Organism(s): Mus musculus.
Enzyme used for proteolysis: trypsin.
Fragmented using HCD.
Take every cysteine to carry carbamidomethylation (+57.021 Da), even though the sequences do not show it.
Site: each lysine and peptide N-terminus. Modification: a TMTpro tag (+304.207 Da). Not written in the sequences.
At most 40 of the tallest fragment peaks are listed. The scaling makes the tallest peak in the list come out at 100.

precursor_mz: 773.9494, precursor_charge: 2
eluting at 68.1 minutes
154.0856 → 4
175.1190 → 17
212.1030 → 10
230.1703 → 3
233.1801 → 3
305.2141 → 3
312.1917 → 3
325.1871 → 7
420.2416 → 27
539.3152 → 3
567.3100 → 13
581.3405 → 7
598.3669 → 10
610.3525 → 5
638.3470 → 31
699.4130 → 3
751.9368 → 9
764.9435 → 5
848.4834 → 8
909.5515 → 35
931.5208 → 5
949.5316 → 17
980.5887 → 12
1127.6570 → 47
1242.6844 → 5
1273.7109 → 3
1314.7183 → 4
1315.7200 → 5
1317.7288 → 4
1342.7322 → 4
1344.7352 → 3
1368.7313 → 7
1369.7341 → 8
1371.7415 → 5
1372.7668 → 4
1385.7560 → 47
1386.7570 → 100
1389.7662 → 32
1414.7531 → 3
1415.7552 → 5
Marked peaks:
- 175.1190: y1
- 598.3669: y5
- 699.4130: y6
- 909.5515: y8
- 980.5887: y9
- 1127.6570: y10
- 420.2416: b1
- 567.3100: b2
- 638.3470: b3
- 848.4834: b5
- 949.5316: b6
- 1273.7109: b9
- 581.3405: y5-NH3
- 931.5208: b6-H2O
- 539.3152: a2
- 610.3525: a3
- 764.9435: precursor-H2O(2+)
- 212.1030: internal PN
- 312.1917: internal PLT
- 325.1871: internal PNI
- 305.2141: tag ion
Possible identities:
* DFAPLTPNIVR	99%
Modifications: only the fixed ones
Theoretical neutral mass: 1545.8840 Da
Error: +0.2 ppm
Matched intensity: 51%
Bond coverage: 7 of 10
Source protein: Protein VAC14 homolog (Vac14, Q80WQ2)
Protein's organism: Mus musculus
Observed mass: 1545.884 Da